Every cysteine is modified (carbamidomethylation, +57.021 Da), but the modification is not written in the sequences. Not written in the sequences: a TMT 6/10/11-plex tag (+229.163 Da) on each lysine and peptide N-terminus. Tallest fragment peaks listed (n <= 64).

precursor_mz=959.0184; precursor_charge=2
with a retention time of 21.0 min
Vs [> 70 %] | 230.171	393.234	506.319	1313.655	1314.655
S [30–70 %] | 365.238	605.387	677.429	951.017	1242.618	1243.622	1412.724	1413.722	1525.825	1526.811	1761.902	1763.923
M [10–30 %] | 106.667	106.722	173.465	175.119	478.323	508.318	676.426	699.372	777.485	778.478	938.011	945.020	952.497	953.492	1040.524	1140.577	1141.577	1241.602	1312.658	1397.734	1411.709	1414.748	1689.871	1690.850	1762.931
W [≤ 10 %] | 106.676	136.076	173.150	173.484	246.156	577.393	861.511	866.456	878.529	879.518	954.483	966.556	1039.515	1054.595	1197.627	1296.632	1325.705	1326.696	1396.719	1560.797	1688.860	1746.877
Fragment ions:
175.12,y1+
246.16,y2+
952.50,y9+
1039.52,y10+
1140.58,y11+
1241.60,y12+
1312.66,y13+
1411.71,y14+
393.23,b1+
506.32,b2+
605.39,b3+
676.43,b4+
777.49,b5+
878.53,b6+
365.24,a1+
478.32,a2+
577.39,a3+
136.08,immonium Y
230.17,tag ion
953.49,y9+ isotope
Best candidate: YLVATTSSSGQAYIAR
P(correct): 0.99
Modified residues: only the fixed ones | Chemical formula: C82[13C]4H138N21[15N]O27 | Calculated mass: 1916.0206 Da | Bonds covered: 9 of 15 | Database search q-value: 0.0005 | Measured neutral mass: 1916.022 Da | Residues the ladder does not order: S8-I14

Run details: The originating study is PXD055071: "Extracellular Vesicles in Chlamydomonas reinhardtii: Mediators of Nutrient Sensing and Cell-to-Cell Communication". The sample was obtained from Chlamydomonas reinhardtii. Sample conditions: material: extracellular vesicles from culture medium. The proteins were cleaved with trypsin. The spectra come from Orbitrap Fusion, and fragmentation was by HCD.